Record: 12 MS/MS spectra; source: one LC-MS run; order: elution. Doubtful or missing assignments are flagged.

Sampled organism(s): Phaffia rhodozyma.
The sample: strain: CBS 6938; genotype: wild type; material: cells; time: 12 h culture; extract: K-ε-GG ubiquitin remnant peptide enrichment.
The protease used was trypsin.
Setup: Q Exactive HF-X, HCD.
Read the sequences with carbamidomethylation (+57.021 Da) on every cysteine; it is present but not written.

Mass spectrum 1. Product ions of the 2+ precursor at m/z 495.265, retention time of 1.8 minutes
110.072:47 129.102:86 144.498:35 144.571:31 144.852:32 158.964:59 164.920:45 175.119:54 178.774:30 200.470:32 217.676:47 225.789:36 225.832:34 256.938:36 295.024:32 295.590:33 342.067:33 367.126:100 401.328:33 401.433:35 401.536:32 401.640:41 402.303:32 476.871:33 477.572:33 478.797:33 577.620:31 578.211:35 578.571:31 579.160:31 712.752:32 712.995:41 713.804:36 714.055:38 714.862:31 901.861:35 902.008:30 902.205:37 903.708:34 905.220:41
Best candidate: unknown

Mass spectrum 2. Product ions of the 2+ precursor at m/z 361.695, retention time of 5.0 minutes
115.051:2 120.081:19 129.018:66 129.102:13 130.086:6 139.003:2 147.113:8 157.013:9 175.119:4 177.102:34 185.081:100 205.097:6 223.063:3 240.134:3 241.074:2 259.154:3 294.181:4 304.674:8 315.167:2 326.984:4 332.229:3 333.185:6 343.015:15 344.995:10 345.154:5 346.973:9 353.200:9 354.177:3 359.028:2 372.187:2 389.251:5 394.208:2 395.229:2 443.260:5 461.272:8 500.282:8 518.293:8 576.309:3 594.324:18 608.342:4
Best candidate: GGFEGKK
Probability correct: 90%
Annotated peaks:
115.051 2 b2+
120.081 19 immonium F
129.018 66 ?
129.102 13 y1-H2O+
130.086 6 y1-NH3+
139.003 2 ?
147.113 8 y1+
157.013 9 ?
175.119 4 ?
177.102 34 ?
185.081 100 ?
205.097 6 ?
223.063 3 ?
240.134 3 ?
241.074 2 ?
259.154 3 ?
294.181 4 ?
304.674 8 y5++
315.167 2 ?
326.984 4 ?
332.229 3 y3+
333.185 6 y6++
343.015 15 ?
344.995 10 ?
345.154 5 ?
346.973 9 ?
353.200 9 ?
354.177 3 ?
359.028 2 ?
372.187 2 ?
389.251 5 ?
394.208 2 ?
395.229 2 ?
443.260 5 y4-H2O+
461.272 8 y4+
500.282 8 ?
518.293 8 ?
576.309 3 ?
594.324 18 ?
608.342 4 y5+

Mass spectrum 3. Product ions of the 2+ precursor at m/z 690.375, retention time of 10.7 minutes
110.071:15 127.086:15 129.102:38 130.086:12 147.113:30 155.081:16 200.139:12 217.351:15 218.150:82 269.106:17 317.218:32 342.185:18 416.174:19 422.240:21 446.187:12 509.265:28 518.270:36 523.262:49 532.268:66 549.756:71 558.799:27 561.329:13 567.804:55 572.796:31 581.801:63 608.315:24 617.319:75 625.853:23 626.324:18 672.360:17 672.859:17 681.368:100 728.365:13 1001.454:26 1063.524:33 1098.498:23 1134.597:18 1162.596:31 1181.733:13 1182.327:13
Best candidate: no reliable match

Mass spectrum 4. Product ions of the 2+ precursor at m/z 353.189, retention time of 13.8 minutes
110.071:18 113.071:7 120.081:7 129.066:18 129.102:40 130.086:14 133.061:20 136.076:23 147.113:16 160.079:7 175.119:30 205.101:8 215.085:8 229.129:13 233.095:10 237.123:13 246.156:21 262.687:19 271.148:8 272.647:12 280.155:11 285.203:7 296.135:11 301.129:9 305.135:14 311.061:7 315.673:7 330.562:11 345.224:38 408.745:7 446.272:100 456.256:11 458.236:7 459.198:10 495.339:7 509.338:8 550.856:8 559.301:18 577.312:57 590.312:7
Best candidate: GAMTVAR
Probability correct: 90%
Annotated peaks:
110.071 18 ?
113.071 7 ?
120.081 7 ?
129.066 18 b2+
129.102 40 ?
130.086 14 ?
133.061 20 ?
136.076 23 ?
147.113 16 ?
160.079 7 ?
175.119 30 y1+
205.101 8 MT-CO internal
215.085 8 MT-H2O internal
229.129 13 y2-NH3+
233.095 10 MT internal
237.123 13 ?
246.156 21 y2+
262.687 19 ?
271.148 8 ?
272.647 12 ?
280.155 11 y5-H2O++
285.203 7 ?
296.135 11 ?
301.129 9 ?
305.135 14 ?
311.061 7 ?
315.673 7 y6-H2O++
330.562 11 ?
345.224 38 y3+
408.745 7 ?
446.272 100 y4+
456.256 11 ?
458.236 7 ?
459.198 10 ?
495.339 7 ?
509.338 8 ?
550.856 8 ?
559.301 18 y5-H2O+
577.312 57 y5+
590.312 7 ?

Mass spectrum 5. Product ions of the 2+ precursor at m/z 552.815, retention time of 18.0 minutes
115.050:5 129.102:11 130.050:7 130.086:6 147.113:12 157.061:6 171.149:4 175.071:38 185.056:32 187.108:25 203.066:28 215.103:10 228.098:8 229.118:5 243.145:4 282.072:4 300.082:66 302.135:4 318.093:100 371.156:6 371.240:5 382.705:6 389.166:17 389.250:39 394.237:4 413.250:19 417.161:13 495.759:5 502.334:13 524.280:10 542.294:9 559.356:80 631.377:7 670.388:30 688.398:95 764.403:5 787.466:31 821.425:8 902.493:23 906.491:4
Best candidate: unknown

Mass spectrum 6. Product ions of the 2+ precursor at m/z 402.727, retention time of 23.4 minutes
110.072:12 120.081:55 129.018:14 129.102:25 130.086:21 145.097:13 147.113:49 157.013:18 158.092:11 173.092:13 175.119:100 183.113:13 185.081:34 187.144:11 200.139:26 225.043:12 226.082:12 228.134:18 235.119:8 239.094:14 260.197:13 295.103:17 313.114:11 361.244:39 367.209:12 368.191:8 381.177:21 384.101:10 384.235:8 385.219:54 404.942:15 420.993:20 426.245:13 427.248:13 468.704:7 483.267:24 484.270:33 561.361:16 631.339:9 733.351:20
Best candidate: ENSITIK
Probability correct: 85%
Alternatives: something else - 15%
Annotated peaks:
110.072 12 ?
120.081 55 ?
129.018 14 ?
129.102 25 y1-H2O+
130.086 21 y1-NH3+
145.097 13 ?
147.113 49 y1+
157.013 18 ?
158.092 11 ?
173.092 13 ?
175.119 100 ?
183.113 13 ?
185.081 34 ?
187.144 11 ?
200.139 26 ?
225.043 12 ?
226.082 12 b2-H2O+
228.134 18 ?
235.119 8 ?
239.094 14 ?
260.197 13 y2+
295.103 17 ?
313.114 11 b3-H2O+
361.244 39 y3+
367.209 12 ?
368.191 8 ?
381.177 21 ?
384.101 10 ?
384.235 8 ?
385.219 54 ?
404.942 15 ?
420.993 20 ?
426.245 13 ?
427.248 13 ?
468.704 7 ?
483.267 24 ?
484.270 33 ?
561.361 16 y5+
631.339 9 ?
733.351 20 ?

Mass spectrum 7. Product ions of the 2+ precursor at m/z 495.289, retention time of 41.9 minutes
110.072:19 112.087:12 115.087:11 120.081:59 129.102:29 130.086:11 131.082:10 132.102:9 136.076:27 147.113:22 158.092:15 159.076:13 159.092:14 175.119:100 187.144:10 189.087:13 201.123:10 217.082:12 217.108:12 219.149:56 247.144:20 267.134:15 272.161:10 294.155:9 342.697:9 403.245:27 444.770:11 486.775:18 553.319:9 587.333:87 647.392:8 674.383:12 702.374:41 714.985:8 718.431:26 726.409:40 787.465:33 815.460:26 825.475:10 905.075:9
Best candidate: FVRPMALR
Probability correct: 70%
Alternatives: something else - 30%
Annotated peaks:
110.072 19 ?
112.087 12 immonium R-NH3
115.087 11 ?
120.081 59 immonium F
129.102 29 ?
130.086 11 ?
131.082 10 ?
132.102 9 ?
136.076 27 ?
147.113 22 ?
158.092 15 y1-NH3+
159.076 13 ?
159.092 14 ?
175.119 100 y1+
187.144 10 ?
189.087 13 ?
201.123 10 ?
217.082 12 ?
217.108 12 ?
219.149 56 a2+
247.144 20 b2+
267.134 15 ?
272.161 10 ?
294.155 9 ?
342.697 9 ?
403.245 27 b3+
444.770 11 ?
486.775 18 prec-NH3++
553.319 9 ?
587.333 87 y5+
647.392 8 ?
674.383 12 a6+
702.374 41 b6+
714.985 8 ?
718.431 26 ?
726.409 40 y6-NH3+
787.465 33 a7+
815.460 26 b7+
825.475 10 y7-NH3+
905.075 9 ?

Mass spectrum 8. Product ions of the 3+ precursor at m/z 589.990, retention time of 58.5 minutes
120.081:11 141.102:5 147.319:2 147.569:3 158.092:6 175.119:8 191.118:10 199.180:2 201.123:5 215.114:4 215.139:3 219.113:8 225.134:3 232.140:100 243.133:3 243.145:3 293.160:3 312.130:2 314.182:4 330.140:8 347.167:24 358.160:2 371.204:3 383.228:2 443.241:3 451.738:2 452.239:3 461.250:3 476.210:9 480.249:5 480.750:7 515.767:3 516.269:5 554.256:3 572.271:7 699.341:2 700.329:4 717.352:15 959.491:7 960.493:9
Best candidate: unassigned

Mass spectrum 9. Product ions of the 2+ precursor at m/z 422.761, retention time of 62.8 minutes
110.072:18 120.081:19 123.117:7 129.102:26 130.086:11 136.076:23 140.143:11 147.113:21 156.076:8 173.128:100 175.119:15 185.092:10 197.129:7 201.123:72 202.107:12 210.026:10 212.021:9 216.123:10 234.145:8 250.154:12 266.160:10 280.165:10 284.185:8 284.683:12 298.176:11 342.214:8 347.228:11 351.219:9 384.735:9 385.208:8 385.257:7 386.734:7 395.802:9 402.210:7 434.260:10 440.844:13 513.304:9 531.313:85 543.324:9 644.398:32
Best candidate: SLIPSLSK
Probability correct: 70%
Alternatives: SLLPSISK - 25%
Mass alone cannot separate the I and L versions.
Annotated peaks for the first candidate:
110.072 18 ?
120.081 19 ?
123.117 7 ?
129.102 26 y1-H2O+
130.086 11 y1-NH3+
136.076 23 ?
140.143 11 ?
147.113 21 y1+
156.076 8 ?
173.128 100 a2+
175.119 15 ?
185.092 10 PS internal
197.129 7 ?
201.123 72 b2+
202.107 12 ?
210.026 10 ?
212.021 9 ?
216.123 10 ?
234.145 8 y2+
250.154 12 ?
266.160 10 y5++
280.165 10 IPS-H2O internal
284.185 8 ?
284.683 12 ?
298.176 11 IPS internal
342.214 8 ?
347.228 11 y3+
351.219 9 ?
384.735 9 ?
385.208 8 PSLS internal
385.257 7 ?
386.734 7 ?
395.802 9 ?
402.210 7 ?
434.260 10 y4+
440.844 13 ?
513.304 9 y5-H2O+
531.313 85 y5+
543.324 9 ?
644.398 32 y6+

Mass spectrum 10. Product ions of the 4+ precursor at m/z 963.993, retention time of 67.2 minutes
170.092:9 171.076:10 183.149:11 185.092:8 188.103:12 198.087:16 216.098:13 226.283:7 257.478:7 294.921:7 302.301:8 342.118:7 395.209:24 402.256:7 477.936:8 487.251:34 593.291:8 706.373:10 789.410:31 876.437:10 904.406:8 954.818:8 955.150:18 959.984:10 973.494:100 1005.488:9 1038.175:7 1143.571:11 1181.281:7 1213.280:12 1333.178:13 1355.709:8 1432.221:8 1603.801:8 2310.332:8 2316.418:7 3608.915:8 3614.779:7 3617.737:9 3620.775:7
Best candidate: QSPITTLVESDNK[GG]EKNADKPSTPATLPSPATASTNK
Probability correct: 20%
Alternatives: QSPITTLVESDNKEK[GG]NADKPSTPATLPSPATASTNK - 20%; QSPITTLVESDNKEKNADK[GG]PSTPATLPSPATASTNK - 20%; something else - 40%
Positional isomers that this scan does not fully resolve.
Annotated peaks for the first candidate:
170.092 9 ?
171.076 10 ?
183.149 11 ?
185.092 8 SP internal
188.103 12 a2+
198.087 16 b2-H2O+
216.098 13 b2+
226.283 7 ?
257.478 7 ?
294.921 7 ?
302.301 8 ?
342.118 7 ?
395.209 24 y8++
402.256 7 ?
477.936 8 ?
487.251 34 y10++
593.291 8 ?
706.373 10 ?
789.410 31 y8+
876.437 10 y9+
904.406 8 ?
954.818 8 ?
955.150 18 ?
959.984 10 ?
973.494 100 y10+
1005.488 9 ?
1038.175 7 y29+++
1143.571 11 ?
1181.281 7 ?
1213.280 12 y34+++
1333.178 13 y25-NH3++
1355.709 8 y14+
1432.221 8 b26-NH3++
1603.801 8 ?
2310.332 8 ?
2316.418 7 ?
3608.915 8 ?
3614.779 7 ?
3617.737 9 ?
3620.775 7 ?

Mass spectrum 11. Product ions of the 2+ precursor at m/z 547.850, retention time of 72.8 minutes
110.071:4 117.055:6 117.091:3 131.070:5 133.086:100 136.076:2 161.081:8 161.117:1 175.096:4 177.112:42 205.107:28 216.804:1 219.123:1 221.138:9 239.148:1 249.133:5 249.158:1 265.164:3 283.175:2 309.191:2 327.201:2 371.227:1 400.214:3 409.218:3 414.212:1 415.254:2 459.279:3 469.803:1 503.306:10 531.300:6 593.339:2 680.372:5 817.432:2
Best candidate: unknown

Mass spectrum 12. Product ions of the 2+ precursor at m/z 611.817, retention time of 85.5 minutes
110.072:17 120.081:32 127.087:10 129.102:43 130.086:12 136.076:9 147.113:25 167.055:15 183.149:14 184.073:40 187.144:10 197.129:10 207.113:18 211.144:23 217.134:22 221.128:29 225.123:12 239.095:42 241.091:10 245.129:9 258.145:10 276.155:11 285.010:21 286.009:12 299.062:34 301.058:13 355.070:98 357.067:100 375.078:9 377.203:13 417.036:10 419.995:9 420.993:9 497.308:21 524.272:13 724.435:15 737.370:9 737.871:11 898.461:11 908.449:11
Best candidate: no peptide assigned